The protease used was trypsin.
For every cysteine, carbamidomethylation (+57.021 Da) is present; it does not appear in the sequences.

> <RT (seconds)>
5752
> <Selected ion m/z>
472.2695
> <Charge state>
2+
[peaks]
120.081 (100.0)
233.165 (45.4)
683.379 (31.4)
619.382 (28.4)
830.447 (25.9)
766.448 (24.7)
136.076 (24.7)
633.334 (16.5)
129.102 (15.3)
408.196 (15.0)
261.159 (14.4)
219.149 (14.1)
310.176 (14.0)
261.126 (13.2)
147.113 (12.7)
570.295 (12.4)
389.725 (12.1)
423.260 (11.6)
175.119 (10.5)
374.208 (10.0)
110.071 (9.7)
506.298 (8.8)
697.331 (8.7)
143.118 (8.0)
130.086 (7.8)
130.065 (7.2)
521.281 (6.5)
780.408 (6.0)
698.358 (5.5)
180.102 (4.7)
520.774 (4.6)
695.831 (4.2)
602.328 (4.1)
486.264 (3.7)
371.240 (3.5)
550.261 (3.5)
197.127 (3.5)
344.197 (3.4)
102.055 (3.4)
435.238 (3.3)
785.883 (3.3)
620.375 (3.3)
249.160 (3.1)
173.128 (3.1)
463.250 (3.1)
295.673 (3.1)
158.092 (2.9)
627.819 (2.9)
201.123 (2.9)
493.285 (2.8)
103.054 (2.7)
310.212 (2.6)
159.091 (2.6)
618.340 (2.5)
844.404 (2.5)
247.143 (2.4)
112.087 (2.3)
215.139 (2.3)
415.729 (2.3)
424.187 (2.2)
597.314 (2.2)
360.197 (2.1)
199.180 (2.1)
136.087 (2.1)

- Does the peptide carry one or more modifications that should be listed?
  The answer is yes: oxidation on M4.

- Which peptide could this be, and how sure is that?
  1. IFIM[Oxidation]LYK 99%

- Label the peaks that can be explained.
  120.081 -> Imm-F; 129.102 -> y1-H2O; 130.086 -> y1-NH3; 136.076 -> Imm-Y; 147.113 -> y1; 233.165 -> a2; 261.126 -> int IM[Oxidation]; 261.159 -> b2; 310.176 -> y2; 374.208 -> int IM[Oxidation]L; 408.196 -> int FIM[Oxidation]; 415.729 -> y6++; 423.260 -> y3; 424.187 -> int M[Oxidation]LY; 493.285 -> a4; 506.298 -> y4-CH4SO; 521.281 -> b4; 570.295 -> y4; 619.382 -> y5-CH4SO; 683.379 -> y5; 766.448 -> y6-CH4SO; 830.447 -> y6

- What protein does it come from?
  Phospholipase D1 (Pld1, Q9Z280), residues 415 to 421.

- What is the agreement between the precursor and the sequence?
  With a calculated m/z of 472.2697, the error comes to -0.4 ppm.

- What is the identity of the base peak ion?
  m/z 120.081 is identified as Imm-F, representing the immonium ion of phenylalanine.

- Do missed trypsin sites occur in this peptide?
  None were missed.